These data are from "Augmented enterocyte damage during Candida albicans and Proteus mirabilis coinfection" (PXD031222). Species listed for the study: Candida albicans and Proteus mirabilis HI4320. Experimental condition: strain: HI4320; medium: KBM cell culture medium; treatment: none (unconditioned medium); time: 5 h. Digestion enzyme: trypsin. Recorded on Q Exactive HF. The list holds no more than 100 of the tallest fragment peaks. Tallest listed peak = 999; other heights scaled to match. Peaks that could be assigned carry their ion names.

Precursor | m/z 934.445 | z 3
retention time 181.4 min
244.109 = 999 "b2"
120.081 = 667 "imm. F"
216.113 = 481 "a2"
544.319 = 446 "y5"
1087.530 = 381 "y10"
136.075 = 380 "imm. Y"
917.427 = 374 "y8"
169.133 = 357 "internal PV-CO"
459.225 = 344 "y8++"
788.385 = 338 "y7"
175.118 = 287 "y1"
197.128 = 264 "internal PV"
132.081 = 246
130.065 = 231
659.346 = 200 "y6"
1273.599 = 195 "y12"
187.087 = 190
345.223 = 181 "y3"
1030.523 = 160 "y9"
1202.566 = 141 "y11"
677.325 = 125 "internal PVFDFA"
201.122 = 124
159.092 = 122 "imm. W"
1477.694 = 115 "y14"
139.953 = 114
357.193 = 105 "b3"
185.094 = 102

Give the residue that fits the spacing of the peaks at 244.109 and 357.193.
The step is 113.084; leucine or isoleucine (L/I) has residue mass 113.084 and matches it.

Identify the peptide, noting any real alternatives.
- GWLPVFDFAYQGFAN(deam)GLEEDAQGLR 99%